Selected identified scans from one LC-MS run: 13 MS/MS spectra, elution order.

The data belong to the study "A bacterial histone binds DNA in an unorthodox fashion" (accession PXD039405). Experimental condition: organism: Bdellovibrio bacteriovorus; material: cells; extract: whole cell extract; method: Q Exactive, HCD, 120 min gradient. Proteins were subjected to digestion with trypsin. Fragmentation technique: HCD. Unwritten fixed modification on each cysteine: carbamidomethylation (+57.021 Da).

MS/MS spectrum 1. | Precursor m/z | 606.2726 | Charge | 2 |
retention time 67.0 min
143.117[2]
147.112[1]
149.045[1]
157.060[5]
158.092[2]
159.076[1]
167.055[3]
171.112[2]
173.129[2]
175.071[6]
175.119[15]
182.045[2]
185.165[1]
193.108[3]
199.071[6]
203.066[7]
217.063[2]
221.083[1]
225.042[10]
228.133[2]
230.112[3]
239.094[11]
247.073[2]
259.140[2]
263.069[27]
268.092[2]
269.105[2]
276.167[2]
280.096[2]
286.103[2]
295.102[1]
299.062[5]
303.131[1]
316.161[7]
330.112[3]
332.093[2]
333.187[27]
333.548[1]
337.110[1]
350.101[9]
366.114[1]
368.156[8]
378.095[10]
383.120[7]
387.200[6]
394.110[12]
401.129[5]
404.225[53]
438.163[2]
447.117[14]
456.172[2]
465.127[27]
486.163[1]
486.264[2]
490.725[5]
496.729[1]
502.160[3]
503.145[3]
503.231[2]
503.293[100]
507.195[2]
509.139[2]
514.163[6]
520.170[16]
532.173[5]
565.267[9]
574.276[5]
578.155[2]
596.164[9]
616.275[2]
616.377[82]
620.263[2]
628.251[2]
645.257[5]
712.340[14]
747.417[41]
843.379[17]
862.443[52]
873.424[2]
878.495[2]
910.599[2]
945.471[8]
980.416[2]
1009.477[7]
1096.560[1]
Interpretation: SDM[Oxidation]DMIVAGTR
Probability correct: 99%
Precursor mass error: -1.3 ppm
Backbone bonds with an ion: 9 of 10
Species: Bdellovibrio bacteriovorus
Assignments:
y5: 503.29
y6: 616.38
y4: 404.23
y8: 862.44
y7: 747.42
int DM[Oxidation]: 263.07
b4: 465.13
y3: 333.19
y1: 175.12
b4-H2O: 447.12
int M[Oxidation]DM: 394.11
int DM[Oxidation]D: 378.10
b3: 350.10
b5: 596.16
b2: 203.07
y9: 1009.48
y3-NH3: 316.16
a2: 175.07
y4-NH3: 387.20
b5-CH4SO: 532.17
b4-CH4SO: 401.13
precursor-CH4SO^2+: 574.28
b6-CH4SO: 645.26
int AGT: 230.11
b3-CH4SO: 286.10
b3-H2O: 332.09
y1-NH3: 158.09
y2: 276.17
y5-NH3: 486.26
int DM: 247.07
b5-H2O: 578.16
int M[Oxidation]DMI: 507.20
int VAG: 228.13
int VA-CO: 143.12
y2-NH3: 259.14
int DM[Oxidation]DM: 509.14
int VA: 171.11
int GT: 159.08
y9-NH3^2+: 496.73

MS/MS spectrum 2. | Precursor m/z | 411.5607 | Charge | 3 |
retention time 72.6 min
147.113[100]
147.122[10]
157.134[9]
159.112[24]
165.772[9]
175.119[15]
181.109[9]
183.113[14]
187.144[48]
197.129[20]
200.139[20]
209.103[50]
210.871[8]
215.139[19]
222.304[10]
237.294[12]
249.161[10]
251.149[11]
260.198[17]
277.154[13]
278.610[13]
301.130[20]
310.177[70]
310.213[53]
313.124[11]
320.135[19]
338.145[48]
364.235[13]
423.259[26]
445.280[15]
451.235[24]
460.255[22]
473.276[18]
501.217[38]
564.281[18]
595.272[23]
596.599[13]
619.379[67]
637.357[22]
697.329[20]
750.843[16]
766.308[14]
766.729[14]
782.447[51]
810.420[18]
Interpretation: LEAHYPVLYK
Probability correct: 99%
Precursor mass error: +0.1 ppm
Backbone bonds with an ion: 6 of 9
Species: Bdellovibrio bacteriovorus
Assignments:
y1: 147.11
y2: 310.18
y5: 619.38
int PVL: 310.21
y6: 782.45
int EAH: 338.15
y3: 423.26
b4: 451.24
y7^2+: 460.26
a2: 215.14
int EAH-H2O: 320.14
b7: 810.42
int YPVL: 473.28

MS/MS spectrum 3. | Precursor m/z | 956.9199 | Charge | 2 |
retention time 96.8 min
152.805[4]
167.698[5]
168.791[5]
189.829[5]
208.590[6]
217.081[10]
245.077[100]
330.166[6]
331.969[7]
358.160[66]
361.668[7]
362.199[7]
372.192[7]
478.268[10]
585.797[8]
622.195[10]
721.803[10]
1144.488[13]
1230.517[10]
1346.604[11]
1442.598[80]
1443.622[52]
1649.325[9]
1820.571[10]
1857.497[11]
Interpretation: DELIPDDTSSADYTENK
Probability correct: 90%
Precursor mass error: +1.6 ppm
Backbone bonds with an ion: 5 of 16
Species: Bdellovibrio bacteriovorus
Assignments:
b2: 245.08
y13: 1442.60
b3: 358.16
b11: 1144.49
y11: 1230.52
a2: 217.08
y13^2+: 721.80
y3-H2O: 372.19
a3: 330.17

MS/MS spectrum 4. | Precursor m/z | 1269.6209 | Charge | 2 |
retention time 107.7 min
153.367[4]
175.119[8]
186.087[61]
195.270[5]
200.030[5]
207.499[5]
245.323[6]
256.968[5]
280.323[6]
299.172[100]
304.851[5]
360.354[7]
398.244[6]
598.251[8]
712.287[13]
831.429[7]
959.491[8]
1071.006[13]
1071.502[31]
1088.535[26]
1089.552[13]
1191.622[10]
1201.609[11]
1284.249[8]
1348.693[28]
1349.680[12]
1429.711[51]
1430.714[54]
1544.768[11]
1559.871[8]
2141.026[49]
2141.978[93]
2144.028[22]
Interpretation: ANLVPAGEDQNPMIEQTNEIAQR
Probability correct: 90%
Precursor mass error: +3.6 ppm
Backbone bonds with an ion: 9 of 22
Species: Bdellovibrio bacteriovorus
Assignments:
b3: 299.17
b2: 186.09
y12 13C: 1430.71
y12: 1429.71
y19: 2141.03
y9-NH3: 1071.50
y9: 1088.54
y19^2+: 1071.01
y10: 1201.61
y1: 175.12
int PAGEDQ: 598.25
y8: 959.49
y7: 831.43
b4: 398.24

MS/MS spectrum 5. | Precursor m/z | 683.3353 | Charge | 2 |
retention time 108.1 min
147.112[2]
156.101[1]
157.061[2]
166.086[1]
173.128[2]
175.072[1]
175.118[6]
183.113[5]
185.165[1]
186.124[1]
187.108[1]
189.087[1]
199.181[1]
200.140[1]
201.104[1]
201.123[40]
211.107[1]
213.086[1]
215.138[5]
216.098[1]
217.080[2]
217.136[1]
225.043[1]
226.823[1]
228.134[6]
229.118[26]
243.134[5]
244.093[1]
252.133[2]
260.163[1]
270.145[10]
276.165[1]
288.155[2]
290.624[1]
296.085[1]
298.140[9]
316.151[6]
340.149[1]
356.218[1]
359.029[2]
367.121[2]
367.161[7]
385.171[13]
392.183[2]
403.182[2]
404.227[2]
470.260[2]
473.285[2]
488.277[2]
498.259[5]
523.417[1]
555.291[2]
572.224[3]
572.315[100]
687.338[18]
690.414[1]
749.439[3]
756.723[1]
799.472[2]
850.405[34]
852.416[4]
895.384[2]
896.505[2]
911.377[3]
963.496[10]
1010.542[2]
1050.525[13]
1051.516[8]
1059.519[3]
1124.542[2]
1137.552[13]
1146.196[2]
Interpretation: DLSSLYDPAQTR
Probability correct: 99%
Precursor mass error: -0.8 ppm
Backbone bonds with an ion: 9 of 11
Species: Bdellovibrio bacteriovorus
Assignments:
y5: 572.32
a2: 201.12
y7: 850.41
b2: 229.12
y6: 687.34
y9: 1050.53
y10: 1137.55
b4-H2O: 385.17
y8: 963.50
b3-H2O: 298.14
b3: 316.15
y1: 175.12
b5-H2O: 498.26
b4: 403.18
a3: 288.16
int SS-H2O: 157.06
y5-NH3: 555.29
y3: 404.23
int LYD: 392.18
y2: 276.17
b2-H2O: 211.11
int SS: 175.07
int DP: 213.09

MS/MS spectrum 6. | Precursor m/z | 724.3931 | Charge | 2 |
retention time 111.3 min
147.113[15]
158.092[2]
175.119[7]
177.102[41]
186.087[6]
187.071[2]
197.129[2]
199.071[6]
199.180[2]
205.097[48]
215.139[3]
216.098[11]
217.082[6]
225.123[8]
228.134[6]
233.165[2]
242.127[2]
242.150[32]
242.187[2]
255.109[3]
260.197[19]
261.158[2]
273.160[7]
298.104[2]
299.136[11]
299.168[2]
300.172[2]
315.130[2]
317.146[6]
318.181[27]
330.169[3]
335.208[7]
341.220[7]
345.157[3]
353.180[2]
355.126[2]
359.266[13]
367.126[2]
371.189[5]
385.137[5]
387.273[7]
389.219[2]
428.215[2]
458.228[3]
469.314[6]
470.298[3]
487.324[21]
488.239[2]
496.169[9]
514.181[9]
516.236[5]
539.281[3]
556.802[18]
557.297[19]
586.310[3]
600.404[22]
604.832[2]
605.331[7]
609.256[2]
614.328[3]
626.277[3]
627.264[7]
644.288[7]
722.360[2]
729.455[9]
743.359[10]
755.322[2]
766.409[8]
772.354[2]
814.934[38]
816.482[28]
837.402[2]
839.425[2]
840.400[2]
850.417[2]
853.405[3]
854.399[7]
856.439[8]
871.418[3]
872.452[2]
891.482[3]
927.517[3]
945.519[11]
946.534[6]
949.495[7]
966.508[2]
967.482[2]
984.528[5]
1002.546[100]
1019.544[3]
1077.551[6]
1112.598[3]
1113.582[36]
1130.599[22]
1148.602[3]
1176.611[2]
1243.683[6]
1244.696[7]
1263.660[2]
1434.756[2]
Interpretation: GFLQGESEIQVLK
Probability correct: 99%
Precursor mass error: -0.1 ppm
Backbone bonds with an ion: 11 of 12
Species: Bdellovibrio bacteriovorus
Assignments:
y9: 1002.55
b2: 205.10
a2: 177.10
y10-NH3: 1113.58
int LQ: 242.15
y7: 816.48
b3: 318.18
y10: 1130.60
y5: 600.40
y4: 487.32
y2: 260.20
y10-NH3^2+: 557.30
y10-H2O^2+: 556.80
y1: 147.11
y3: 359.27
y8: 945.52
y6: 729.46
int IQV: 341.22
y11 13C: 1244.70
y11: 1243.68
y4-H2O: 469.31
int QV: 228.13
int QG: 186.09
int ES: 217.08
int ES-H2O: 199.07
y9-H2O: 984.53
y4-NH3: 470.30
y10-H2O: 1112.60
y8-H2O: 927.52
int SEI: 330.17
int FL: 261.16
int QGE: 315.13
int GE: 187.07
int FL-CO: 233.17
int QG-CO: 158.09
b3-H2O: 300.17
y2-H2O: 242.19
int LQGE: 428.22
int FLQ: 389.22

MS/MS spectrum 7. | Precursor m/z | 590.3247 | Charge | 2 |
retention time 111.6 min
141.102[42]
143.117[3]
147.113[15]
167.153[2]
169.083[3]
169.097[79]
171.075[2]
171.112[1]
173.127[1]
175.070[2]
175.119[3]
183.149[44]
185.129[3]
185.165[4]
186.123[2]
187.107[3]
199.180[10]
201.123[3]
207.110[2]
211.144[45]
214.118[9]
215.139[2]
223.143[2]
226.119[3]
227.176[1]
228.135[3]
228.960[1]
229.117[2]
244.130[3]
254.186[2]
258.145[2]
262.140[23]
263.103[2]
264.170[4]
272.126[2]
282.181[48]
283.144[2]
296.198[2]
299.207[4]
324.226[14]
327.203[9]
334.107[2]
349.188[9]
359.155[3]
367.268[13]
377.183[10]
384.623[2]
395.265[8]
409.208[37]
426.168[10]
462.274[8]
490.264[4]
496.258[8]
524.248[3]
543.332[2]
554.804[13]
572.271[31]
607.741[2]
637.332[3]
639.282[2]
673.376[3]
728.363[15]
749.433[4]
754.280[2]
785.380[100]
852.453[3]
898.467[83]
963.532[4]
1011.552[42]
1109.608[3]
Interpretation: APLLGGVYFDK
Probability correct: 99%
Precursor mass error: +1.1 ppm
Backbone bonds with an ion: 9 of 10
Species: Bdellovibrio bacteriovorus
Assignments:
y7: 785.38
y8: 898.47
b2: 169.10
b3: 282.18
int PL: 211.14
int PL-CO: 183.15
a2: 141.10
y9: 1011.55
y3: 409.21
y4: 572.27
y2: 262.14
y6: 728.36
y1: 147.11
int PLL: 324.23
a4: 367.27
y10^2+: 554.80
int YFD: 426.17
int GGVY: 377.18
int LL-CO: 199.18
int GGV: 214.12
int LGGV: 327.20
b4: 395.27
b3-H2O: 264.17
y2-H2O: 244.13
int LG-CO: 143.12
int LGG: 228.14
a3: 254.19
int FD: 263.10
int LG: 171.11
int LL: 227.18

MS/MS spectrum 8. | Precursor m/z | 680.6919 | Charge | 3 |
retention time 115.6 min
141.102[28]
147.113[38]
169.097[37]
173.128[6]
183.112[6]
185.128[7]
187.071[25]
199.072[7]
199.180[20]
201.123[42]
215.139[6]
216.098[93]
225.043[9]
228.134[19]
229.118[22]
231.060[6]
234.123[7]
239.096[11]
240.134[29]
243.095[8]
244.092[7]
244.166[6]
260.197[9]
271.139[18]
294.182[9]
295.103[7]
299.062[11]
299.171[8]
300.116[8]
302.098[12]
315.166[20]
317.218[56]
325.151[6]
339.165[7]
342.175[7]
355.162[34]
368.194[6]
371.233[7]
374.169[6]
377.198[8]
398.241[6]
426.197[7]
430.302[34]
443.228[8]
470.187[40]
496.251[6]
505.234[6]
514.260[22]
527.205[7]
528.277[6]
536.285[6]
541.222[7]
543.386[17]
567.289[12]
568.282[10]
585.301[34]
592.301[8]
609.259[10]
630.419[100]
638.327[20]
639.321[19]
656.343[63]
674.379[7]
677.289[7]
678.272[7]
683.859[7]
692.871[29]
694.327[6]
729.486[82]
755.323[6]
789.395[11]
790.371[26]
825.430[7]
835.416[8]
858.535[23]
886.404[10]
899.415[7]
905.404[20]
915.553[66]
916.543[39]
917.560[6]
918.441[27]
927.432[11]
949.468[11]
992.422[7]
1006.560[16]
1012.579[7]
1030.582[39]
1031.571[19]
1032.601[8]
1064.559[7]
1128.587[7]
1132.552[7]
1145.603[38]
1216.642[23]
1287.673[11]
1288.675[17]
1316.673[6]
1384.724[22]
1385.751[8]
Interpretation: SQVQAAAPAADDGEVSLLGLK
Probability correct: 99%
Precursor mass error: +0.2 ppm
Backbone bonds with an ion: 19 of 20
Species: Bdellovibrio bacteriovorus
Assignments:
y6: 630.42
b2: 216.10
y7: 729.49
y9: 915.55
b7: 656.34
y3: 317.22
int SL: 201.12
int PAADD: 470.19
y10: 1030.58
y11: 1145.60
y1: 147.11
int AP: 169.10
int PAAD: 355.16
b6: 585.30
y4: 430.30
y14^2+: 692.87
int AAP: 240.13
int AP-CO: 141.10
int AD: 187.07
y12: 1216.64
y8: 858.54
int EV: 229.12
b5: 514.26
y14: 1384.72
b7-H2O: 638.33
b3: 315.17
int QV: 228.13
int QAA: 271.14
y13 13C: 1288.68
y5: 543.39
b6-H2O: 567.29
int ADD: 302.10
y13: 1287.67
y2: 260.20
int VQA: 299.17
b4: 443.23
int QAAA: 342.18
y14-H2O^2+: 683.86
y10-H2O: 1012.58
b4-NH3: 426.20
y11-NH3: 1128.59
int PAADDG: 527.21
b2-NH3: 199.07
b5-H2O: 496.25
int SL-CO: 173.13
int DD: 231.06
int SL-H2O: 183.11

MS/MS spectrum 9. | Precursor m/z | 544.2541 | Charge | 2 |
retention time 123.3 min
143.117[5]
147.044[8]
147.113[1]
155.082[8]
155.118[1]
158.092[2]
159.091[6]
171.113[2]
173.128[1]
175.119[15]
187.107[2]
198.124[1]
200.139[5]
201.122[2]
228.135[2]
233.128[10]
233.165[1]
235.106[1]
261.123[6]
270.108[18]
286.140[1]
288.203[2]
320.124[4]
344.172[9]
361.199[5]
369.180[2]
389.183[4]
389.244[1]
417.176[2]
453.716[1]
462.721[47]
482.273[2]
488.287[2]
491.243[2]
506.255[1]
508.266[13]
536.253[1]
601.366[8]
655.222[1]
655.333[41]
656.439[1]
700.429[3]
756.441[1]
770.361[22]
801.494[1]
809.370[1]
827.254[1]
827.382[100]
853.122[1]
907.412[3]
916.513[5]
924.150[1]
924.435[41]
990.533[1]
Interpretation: YPGDFFWR
Probability correct: 99%
Precursor mass error: +1.2 ppm
Backbone bonds with an ion: 7 of 7
Species: Bdellovibrio bacteriovorus
Assignments:
y6: 827.38
y7^2+: 462.72
y7: 924.44
y4: 655.33
y5: 770.36
int PGD: 270.11
y1: 175.12
y3: 508.27
a2: 233.13
y2-NH3: 344.17
int PG: 155.08
imm(W): 159.09
b2: 261.12
y2: 361.20
int GDF: 320.12
y7-NH3: 907.41
int PGDF: 417.18
y1-NH3: 158.09
y3-NH3: 491.24
y6-H2O: 809.37
y7-H2O^2+: 453.72

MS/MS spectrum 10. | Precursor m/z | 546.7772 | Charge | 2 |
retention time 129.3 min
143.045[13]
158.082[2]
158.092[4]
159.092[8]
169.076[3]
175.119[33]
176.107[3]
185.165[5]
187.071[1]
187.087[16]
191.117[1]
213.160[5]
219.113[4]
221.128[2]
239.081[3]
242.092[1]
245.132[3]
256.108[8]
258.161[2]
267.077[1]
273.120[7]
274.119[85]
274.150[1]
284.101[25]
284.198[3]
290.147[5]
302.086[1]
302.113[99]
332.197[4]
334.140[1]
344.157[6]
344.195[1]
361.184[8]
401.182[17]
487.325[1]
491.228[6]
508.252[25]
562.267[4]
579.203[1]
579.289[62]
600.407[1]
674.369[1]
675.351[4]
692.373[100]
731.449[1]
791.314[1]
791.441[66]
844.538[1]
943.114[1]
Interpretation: DWVLAFADR
Probability correct: 99%
Precursor mass error: -0.1 ppm
Backbone bonds with an ion: 7 of 8
Assignments:
y6: 692.37
b2: 302.11
a2: 274.12
y7: 791.44
y5: 579.29
y1: 175.12
y4: 508.25
b2-H2O: 284.10
b3: 401.18
imm(W): 159.09
y3: 361.18
y2-NH3: 273.12
y4-NH3: 491.23
y3-NH3: 344.16
int VL: 213.16
y2: 290.15
int VL-CO: 185.17
y6-NH3: 675.35
y1-NH3: 158.09
int AF: 219.11
y5-NH3: 562.27
int LAF: 332.20
int VLA: 284.20
int AD: 187.07
int FAD: 334.14
int AF-CO: 191.12
y6-H2O: 674.37

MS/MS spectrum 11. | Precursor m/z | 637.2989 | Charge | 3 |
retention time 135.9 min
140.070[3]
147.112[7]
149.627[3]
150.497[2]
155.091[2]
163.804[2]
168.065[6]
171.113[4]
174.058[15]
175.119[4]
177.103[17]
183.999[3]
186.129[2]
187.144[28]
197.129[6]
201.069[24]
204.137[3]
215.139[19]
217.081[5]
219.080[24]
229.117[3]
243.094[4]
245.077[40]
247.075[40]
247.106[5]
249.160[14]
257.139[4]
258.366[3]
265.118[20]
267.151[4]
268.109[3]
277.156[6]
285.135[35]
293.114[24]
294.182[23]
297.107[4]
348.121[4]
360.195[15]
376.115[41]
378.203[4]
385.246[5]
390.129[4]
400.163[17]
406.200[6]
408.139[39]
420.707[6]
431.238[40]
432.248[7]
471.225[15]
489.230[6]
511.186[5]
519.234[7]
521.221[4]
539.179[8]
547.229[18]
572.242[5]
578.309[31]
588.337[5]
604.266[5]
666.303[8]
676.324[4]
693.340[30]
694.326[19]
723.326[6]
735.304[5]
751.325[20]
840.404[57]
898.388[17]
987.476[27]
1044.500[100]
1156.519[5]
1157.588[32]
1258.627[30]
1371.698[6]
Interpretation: MDEYLTLGFFDFHFK
Probability correct: 99%
Precursor mass error: -0.4 ppm
Backbone bonds with an ion: 13 of 14
Species: Bdellovibrio bacteriovorus
Assignments:
y8: 1044.50
y6: 840.40
b3: 376.12
b2: 247.08
int DE: 245.08
y3: 431.24
int DEY: 408.14
int FH: 285.14
y9: 1157.59
y4: 578.31
y10: 1258.63
y5: 693.34
int LT-CO: 187.14
y7: 987.48
int EY: 293.11
a2: 219.08
y2: 294.18
int EY-CO: 265.12
int LT: 215.14
int FDFH: 547.23
int DFH: 400.16
int YLT-H2O: 360.20
b4: 539.18
y1: 147.11
y2-NH3: 277.16
y11: 1371.70
y6^2+: 420.71
int EYL: 406.20
int LT-H2O: 197.13
a4: 511.19
b6-H2O: 735.30
int LTLG: 385.25
int DE-CO: 217.08
a3: 348.12
int DEY-H2O: 390.13
int YLT: 378.20
int FH-CO: 257.14
int LG: 171.11
int DEYL: 521.22

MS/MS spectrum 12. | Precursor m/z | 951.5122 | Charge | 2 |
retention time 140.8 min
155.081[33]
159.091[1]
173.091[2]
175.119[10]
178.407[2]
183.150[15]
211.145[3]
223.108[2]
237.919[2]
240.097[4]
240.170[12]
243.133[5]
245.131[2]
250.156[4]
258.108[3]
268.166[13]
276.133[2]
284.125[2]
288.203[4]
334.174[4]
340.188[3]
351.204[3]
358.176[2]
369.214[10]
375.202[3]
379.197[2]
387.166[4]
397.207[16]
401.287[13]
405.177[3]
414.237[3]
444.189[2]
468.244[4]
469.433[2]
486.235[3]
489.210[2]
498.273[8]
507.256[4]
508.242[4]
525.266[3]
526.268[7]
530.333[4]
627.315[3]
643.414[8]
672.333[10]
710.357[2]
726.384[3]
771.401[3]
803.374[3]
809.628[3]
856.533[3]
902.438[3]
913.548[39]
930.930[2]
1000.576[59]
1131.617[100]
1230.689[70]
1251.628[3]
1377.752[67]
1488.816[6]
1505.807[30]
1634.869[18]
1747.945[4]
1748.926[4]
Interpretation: GPIEQFVMSGNVLELLR
Probability correct: 99%
Precursor mass error: +0.9 ppm
Backbone bonds with an ion: 14 of 16
Assignments:
y10: 1131.62
y11: 1230.69
y12: 1377.75
y9: 1000.58
y8: 913.55
b2: 155.08
y13: 1505.81
y14: 1634.87
b4: 397.21
int PI-CO: 183.15
b3: 268.17
y3: 401.29
a3: 240.17
y1: 175.12
a4: 369.21
b6: 672.33
y5: 643.41
int IE: 243.13
y4: 530.33
y2: 288.20
b5-NH3: 508.24
b5-H2O: 507.26
int EQF-H2O: 387.17
int PIEQ: 468.24
b3-H2O: 250.16
y15: 1747.95
int EQ-H2O: 240.10
int PIE: 340.19
int QFV: 375.20
y7: 856.53
int PI: 211.15
int EQ: 258.11
b5: 525.27
b7: 771.40
int EQF: 405.18
b8: 902.44
int QF: 276.13
b4-H2O: 379.20

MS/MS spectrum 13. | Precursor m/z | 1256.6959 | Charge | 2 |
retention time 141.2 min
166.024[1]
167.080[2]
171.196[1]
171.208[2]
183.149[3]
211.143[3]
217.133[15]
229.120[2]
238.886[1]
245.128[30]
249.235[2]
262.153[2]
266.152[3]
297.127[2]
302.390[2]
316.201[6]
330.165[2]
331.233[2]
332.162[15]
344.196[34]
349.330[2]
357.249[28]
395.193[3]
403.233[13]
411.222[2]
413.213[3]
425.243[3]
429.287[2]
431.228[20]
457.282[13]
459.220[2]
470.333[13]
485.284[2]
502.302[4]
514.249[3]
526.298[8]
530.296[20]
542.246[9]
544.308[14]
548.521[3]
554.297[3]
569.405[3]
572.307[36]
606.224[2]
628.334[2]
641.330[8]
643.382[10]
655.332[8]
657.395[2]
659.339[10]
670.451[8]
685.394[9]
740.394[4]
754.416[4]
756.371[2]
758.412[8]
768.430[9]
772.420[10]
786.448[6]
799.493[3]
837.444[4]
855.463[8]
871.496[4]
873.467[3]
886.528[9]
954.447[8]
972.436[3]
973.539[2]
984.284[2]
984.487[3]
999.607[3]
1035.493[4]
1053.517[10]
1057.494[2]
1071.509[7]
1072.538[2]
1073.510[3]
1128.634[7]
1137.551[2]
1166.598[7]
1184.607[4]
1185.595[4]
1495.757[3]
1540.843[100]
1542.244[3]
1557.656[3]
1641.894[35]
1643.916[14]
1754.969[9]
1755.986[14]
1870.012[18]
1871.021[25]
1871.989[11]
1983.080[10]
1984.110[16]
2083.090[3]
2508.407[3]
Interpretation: VSPFVLDLTPESVELSETVLPLK
Probability correct: 99%
Precursor mass error: +1.9 ppm
Backbone bonds with an ion: 13 of 22
Species: Bdellovibrio bacteriovorus
Assignments:
y14: 1540.84
int PFVLD: 572.31
y15: 1641.89
int PFV: 344.20
y3: 357.25
y17 13C: 1871.02
b5: 530.30
b4: 431.23
y17: 1870.01
int SPF: 332.16
y16 13C: 1755.99
a4: 403.23
y4: 470.33
int PFVL: 457.28
y18: 1983.08
b6: 643.38
int PFVLDL: 685.39
int PESVE: 542.25
y16: 1754.97
y8: 886.53
y6: 670.45
int PESVEL: 655.33
b7: 758.41
b8: 871.50
a5: 502.30
b7-H2O: 740.39
b4-H2O: 413.21
y7: 799.49
b14-H2O: 1495.76
b3-H2O: 266.15
y9: 999.61
y5: 569.41
int DLT: 330.17